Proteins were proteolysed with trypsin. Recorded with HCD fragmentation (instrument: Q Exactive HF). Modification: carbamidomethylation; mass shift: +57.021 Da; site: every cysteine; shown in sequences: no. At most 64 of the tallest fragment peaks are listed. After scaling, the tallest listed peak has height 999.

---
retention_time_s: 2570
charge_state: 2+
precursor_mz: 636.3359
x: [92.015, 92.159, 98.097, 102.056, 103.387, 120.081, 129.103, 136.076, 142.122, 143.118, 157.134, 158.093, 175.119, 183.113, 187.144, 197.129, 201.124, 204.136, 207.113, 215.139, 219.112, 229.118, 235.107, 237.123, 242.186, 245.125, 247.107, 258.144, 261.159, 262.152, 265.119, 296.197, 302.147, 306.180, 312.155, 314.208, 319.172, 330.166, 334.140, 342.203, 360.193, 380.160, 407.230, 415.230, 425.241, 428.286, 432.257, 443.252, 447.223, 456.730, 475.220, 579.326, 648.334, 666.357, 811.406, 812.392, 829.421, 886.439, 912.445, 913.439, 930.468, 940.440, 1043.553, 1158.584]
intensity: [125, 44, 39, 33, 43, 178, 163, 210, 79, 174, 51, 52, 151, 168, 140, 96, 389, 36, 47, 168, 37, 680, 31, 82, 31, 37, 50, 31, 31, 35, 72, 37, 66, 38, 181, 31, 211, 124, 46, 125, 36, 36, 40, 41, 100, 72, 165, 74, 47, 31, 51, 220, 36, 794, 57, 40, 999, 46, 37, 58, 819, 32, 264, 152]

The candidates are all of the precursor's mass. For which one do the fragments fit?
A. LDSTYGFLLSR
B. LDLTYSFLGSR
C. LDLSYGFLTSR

B (LDLTYSFLGSR). Count the b and y ions that match: 5 for A, 13 for B and 7 for C.

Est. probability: 99%
Fragment assignments: 175.119 -> y1 | 262.152 -> y2 | 319.172 -> y3 | 432.257 -> y4 | 579.326 -> y5 | 666.357 -> y6 | 829.421 -> y7 | 930.468 -> y8 | 1043.553 -> y9 | 1158.584 -> y10 | 229.118 -> b2 | 342.203 -> b3 | 443.252 -> b4 | 158.093 -> y1-NH3 | 245.125 -> y2-NH3 | 302.147 -> y3-NH3 | 415.230 -> y4-NH3 | 811.406 -> y7-H2O | 812.392 -> y7-NH3 | 913.439 -> y8-NH3 | 456.730 -> y8-H2O++ | 425.241 -> b4-H2O | 201.124 -> a2 | 314.208 -> a3 | 187.144 -> LT-CO internal | 197.129 -> LT-H2O internal | 207.113 -> SF-CO internal | 215.139 -> LT internal | 235.107 -> SF internal | 237.123 -> TY-CO internal | 247.107 -> TY-H2O internal | 258.144 -> LGS internal | 261.159 -> FL internal | 265.119 -> TY internal | 312.155 -> DLT-H2O internal | 330.166 -> DLT internal | 120.081 -> imm(F) | 136.076 -> imm(Y)